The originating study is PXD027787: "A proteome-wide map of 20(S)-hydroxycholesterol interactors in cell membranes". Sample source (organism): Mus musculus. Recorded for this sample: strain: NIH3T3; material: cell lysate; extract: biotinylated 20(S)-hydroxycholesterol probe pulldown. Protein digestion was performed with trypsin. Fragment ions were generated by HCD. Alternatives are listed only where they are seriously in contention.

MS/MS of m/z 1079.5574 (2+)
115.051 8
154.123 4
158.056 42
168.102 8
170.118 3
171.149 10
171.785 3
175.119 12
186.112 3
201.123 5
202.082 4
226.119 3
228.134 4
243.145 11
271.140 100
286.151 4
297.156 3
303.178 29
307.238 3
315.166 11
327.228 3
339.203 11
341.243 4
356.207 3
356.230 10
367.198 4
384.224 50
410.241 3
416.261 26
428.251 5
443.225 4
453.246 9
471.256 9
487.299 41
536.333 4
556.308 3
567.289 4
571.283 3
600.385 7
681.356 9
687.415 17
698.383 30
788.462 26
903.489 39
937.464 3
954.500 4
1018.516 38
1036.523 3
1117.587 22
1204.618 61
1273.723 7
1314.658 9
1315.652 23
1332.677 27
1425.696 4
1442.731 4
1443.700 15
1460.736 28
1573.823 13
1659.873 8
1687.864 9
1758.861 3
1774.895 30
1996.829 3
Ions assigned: 158.06 b1, 175.12 y1, 201.12 internal IS, 202.08 internal SN, 228.13 internal NL, 243.15 a2, 271.14 b2, 286.15 y2-17, 297.16 internal ISN-18, 303.18 y2, 315.17 internal ISN, 356.23 a3, 367.20 b3-17, 384.22 b3, 416.26 y3, 428.25 internal LISN, 443.23 internal SNLQ, 453.25 b4-18, 471.26 b4, 487.30 y4, 567.29 b5-18, 600.39 y5, 681.36 b6-17, 687.42 y6, 698.38 b6, 788.46 y7, 903.49 y8, 954.50 b8, 1018.52 y9, 1117.59 y10, 1204.62 y11, 1314.66 y12-18, 1315.65 y12-17, 1332.68 y12, 1442.73 y13-18, 1443.70 y13-17, 1460.74 y13, 1573.82 y14, 1687.86 y15, 1774.90 y16
Match: (carb)-NLISNLQQSVDDTSLAIQR
Confidence: fairly high
Molecular formula: C89H152N28O34
Calculated monoisotopic mass: 2157.1026 Da
Error: -1.1 ppm
Matched intensity: 88%
Cleavages seen: 18 of 18
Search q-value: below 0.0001
Protein match: Collectin-12 (Colec12, Q8K4Q8)
Stretches of unproven order: none